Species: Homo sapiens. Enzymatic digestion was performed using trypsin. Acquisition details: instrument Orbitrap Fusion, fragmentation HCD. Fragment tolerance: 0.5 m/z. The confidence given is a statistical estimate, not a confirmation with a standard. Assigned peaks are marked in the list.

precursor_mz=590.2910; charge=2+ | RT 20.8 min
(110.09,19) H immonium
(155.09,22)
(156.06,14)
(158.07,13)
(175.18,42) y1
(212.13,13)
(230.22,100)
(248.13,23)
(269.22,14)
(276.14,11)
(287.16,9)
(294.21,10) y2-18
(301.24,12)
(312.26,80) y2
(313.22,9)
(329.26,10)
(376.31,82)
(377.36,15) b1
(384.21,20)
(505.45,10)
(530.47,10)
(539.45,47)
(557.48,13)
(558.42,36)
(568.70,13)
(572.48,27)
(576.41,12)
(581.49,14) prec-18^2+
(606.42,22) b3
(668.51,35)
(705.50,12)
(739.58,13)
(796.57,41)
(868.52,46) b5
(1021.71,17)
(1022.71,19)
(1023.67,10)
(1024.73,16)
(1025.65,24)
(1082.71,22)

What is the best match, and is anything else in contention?
[+229.1629]-FNDFDHR - good

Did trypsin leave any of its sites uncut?
The peptide contains none.

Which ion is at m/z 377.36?
Identity of m/z 377.36: b1 - the first residue (F), charge 1+.

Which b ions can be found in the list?
b1, b3 and b5.

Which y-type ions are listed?
y1 and y2.